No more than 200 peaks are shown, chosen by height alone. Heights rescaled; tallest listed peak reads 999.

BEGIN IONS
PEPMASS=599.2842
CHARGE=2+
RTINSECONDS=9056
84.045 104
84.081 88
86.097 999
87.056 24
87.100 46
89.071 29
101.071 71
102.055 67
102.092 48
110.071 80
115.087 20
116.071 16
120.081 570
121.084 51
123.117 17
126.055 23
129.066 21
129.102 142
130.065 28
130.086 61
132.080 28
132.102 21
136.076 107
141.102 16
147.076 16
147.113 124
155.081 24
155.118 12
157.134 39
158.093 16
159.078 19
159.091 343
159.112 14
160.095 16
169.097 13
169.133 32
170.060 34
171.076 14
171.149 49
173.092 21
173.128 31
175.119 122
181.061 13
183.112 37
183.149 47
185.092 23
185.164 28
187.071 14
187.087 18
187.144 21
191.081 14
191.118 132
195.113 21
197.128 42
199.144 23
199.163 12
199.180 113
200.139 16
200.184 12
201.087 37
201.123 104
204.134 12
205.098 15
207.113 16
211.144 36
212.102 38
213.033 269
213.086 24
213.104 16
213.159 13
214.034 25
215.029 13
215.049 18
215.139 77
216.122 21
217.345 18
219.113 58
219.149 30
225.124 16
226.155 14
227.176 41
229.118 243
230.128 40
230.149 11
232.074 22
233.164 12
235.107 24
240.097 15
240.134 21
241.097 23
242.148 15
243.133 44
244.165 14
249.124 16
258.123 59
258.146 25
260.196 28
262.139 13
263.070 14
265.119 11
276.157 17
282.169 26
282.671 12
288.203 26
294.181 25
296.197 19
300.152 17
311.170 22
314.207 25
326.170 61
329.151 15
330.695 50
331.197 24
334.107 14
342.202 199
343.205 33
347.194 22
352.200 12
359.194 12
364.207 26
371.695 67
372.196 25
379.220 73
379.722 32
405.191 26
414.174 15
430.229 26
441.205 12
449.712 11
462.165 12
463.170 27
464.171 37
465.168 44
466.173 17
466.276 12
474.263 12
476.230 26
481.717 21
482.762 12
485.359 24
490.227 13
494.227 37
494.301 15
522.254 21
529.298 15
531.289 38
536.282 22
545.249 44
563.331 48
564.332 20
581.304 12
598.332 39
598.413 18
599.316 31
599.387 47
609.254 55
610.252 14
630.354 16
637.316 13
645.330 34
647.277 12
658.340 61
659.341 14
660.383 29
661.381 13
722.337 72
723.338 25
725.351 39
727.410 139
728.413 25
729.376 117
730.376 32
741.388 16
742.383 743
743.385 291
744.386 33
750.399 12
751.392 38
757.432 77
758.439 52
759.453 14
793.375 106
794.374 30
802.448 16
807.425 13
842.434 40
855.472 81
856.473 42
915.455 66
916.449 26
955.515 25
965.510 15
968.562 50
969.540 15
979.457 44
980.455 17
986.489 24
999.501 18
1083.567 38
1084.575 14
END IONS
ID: FAWAIDM[Oxidation]AEK
Confidence in the match: 99%
Other contenders: none found
Calculated monoisotopic mass: 1196.5536 Da
Mass error: +0.2 ppm
Bonds covered: 8 of 9
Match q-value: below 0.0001
Source protein: DNA topoisomerase I (top1a, Q1ED17)
Position in protein: 745-754
Species: Danio rerio
Measured neutral mass: 1196.554 Da
Order not fixed by the main ion series: F1-A2
Peaks accounted for: 84.045: Imm-E-H2O; 84.081: Imm-K-NH3; 86.097: Imm-L/I; 87.100: Imm-L/I 13C; 102.055: Imm-E; 120.081: Imm-F; 121.084: Imm-F 13C; 129.102: y1-H2O+; 130.086: y1-NH3+; 147.113: y1+; 159.091: Imm-W; 160.095: Imm-W 13C; 191.118: a2+; 219.113: b2+; 258.146: y2-H2O+; 276.157: y2+; 334.107: int(DM[Oxidation]A); 347.194: y3+; 405.191: b3+; 430.229: y4-CH4SO+; 476.230: b4+; 481.717: y8-NH3++; 490.227: y8++; 494.227: y4+; 609.254: y5+; 610.252: y5+ 13C; 658.340: y6-CH4SO+; 659.341: y6-CH4SO+ 13C; 722.337: y6+; 723.338: y6+ 13C; 729.376: y7-CH4SO+; 730.376: y7-CH4SO+ 13C; 793.375: y7+; 794.374: y7+ 13C; 915.455: y8-CH4SO+; 979.457: y8+; 980.455: y8+ 13C; 986.489: y9-CH4SO+
Likely co-fragmented peptide: IDIIPNVQER (2+), giving 175.119: y1+; 229.118: b2+; 342.202: b3+; 531.289: y4+; 645.330: y5+; 742.383: y6+; 855.472: y7+

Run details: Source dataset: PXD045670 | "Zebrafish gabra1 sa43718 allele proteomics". This one is from Danio rerio. The digestion used trypsin. The mass spectrometer used for acquisition was Q Exactive.